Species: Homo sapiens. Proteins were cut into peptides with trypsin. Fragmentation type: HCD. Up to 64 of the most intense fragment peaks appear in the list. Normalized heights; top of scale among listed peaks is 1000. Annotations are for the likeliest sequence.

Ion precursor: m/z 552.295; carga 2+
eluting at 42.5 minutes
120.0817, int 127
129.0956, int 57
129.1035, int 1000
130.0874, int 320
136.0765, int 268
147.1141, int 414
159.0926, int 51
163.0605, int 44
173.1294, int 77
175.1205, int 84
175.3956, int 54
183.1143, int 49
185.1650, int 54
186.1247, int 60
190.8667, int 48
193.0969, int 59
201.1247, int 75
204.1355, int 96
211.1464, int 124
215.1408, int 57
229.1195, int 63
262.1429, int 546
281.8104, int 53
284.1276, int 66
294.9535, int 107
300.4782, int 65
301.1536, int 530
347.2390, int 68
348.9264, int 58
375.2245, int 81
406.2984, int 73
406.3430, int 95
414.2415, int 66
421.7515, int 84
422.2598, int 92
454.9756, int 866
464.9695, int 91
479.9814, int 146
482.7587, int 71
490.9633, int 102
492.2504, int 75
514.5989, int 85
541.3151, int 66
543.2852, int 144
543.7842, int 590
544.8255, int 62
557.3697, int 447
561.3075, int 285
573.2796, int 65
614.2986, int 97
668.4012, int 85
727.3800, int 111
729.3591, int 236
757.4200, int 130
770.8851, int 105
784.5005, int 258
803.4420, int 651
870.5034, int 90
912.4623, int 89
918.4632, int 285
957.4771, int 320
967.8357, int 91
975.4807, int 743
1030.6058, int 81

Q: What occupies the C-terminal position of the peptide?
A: K, lysine.

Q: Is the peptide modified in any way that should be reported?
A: Yes, this peptide carries deamidation on N3.

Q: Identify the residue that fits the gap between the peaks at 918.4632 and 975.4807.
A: The peaks are 57.0175 apart, matching glycine (G) with residue mass 57.0215.

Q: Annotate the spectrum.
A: 147.1141: y1 | 262.1429: y2 | 375.2245: y3 | 561.3075: y4 | 803.4420: y6 | 918.4632: y7 | 975.4807: y8 | 186.1247: b2 | 301.1536: b3 | 414.2415: b4 | 543.2852: b5 | 729.3591: b6 | 957.4771: b8 | 129.1035: y1-H2O | 130.0874: y1-NH3 | 284.1276: b3-NH3 | 543.7842: precursor-NH3++ | 201.1247: int. N[+0.9840]L-CO | 229.1195: int. N[+0.9840]L | 159.0926: imm. W

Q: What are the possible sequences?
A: KGN[+0.9840]LEWLDK (0.99)

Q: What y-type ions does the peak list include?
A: y1, y2, y3, y4, y6, y7 and y8.

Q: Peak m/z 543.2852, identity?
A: The signal at m/z 543.2852 is annotated b5: the first 5 residues (KGNLE), charge 1+.

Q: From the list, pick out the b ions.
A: b2, b3, b4, b5, b6 and b8.